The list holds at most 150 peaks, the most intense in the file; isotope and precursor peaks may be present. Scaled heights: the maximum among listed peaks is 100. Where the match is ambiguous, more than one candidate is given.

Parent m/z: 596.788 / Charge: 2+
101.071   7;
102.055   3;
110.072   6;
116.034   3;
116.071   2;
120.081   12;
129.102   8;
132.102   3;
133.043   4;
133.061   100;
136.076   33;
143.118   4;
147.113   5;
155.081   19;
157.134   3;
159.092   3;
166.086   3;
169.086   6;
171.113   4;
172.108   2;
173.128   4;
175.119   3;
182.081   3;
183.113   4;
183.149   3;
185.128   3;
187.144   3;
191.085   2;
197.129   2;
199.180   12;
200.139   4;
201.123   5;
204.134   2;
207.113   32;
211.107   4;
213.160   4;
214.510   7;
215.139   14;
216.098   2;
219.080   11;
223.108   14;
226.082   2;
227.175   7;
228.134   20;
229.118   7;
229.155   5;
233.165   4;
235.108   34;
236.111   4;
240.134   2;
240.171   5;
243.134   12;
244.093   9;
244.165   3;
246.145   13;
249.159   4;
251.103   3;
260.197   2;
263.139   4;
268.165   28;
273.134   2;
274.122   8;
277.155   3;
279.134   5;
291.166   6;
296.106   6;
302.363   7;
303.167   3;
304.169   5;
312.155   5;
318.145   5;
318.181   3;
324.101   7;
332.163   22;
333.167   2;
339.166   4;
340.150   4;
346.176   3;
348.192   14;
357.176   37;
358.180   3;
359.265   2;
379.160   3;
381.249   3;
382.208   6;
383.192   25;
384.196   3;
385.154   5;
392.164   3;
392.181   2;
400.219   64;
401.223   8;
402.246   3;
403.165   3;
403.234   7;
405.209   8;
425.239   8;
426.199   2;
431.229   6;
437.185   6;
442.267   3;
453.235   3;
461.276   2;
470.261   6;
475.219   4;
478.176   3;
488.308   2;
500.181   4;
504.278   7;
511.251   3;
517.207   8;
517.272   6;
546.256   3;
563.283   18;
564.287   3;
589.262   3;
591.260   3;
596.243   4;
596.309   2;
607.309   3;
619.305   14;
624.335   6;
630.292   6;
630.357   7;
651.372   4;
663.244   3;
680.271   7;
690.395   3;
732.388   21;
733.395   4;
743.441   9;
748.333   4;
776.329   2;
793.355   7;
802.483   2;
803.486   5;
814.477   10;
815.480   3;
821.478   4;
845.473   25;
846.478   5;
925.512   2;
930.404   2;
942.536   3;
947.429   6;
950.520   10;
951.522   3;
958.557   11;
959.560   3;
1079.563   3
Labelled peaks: 102.055 -> imm(E); 116.034 -> y1-17; 133.043 -> imm(C(cam)); 133.061 -> y1; 136.076 -> imm(Y); 200.139 -> a2; 211.107 -> b2-17; 228.134 -> b2; 229.118 -> y2-17; 246.145 -> y2; 268.165 -> int. PGL; 303.167 -> y3; 318.145 -> int. YPG; 339.166 -> b3-18; 340.150 -> b3-17; 357.176 -> b3; 358.180 -> b3 13C; 382.208 -> y4-18; 383.192 -> y4-17; 384.196 -> y4-17 13C; 385.154 -> int. EIC(+57.02)-18; 400.219 -> y4; 401.223 -> y4 13C; 403.165 -> int. EIC(+57.02); 431.229 -> int. YPGL; 437.185 -> int. IC(+57.02)Y; 442.267 -> a4; 453.235 -> b4-17; 470.261 -> b4; 478.176 -> int. C(+57.02)YPG; 517.207 -> int. NEIC(+57.02); 546.256 -> y5-17; 563.283 -> y5; 564.287 -> y5 13C; 630.292 -> b5; 776.329 -> b6-17; 793.355 -> b6; 930.404 -> b8-17; 947.429 -> b8
Leading candidate: LNEIC(+57.02)YPGLN
Chance of being right: 99%
Molecular formula: C52H81N13O17S | Calculated mass: 1191.5594 Da | Explained intensity: 41% | Neutral mass: 1191.561 Da | Residues whose order the peaks leave open: L1-N2

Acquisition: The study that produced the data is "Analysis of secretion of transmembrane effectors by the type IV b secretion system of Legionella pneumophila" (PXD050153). This sample is of Legionella pneumophila origin. The study asks how transmembrane-domain effectors of Legionella pneumophila are secreted by the type IVb (Dot/Icm) secretion system. Bacterial crude membranes were separated on a sucrose density gradient into 12 fractions, and fractions were analysed by in-gel digestion and LC-MS/MS to profile effector localisation. Some inner membrane samples were urea-extracted before analysis. Digestion protease: trypsin. Fragmentation: HCD; instrument: Q Exactive.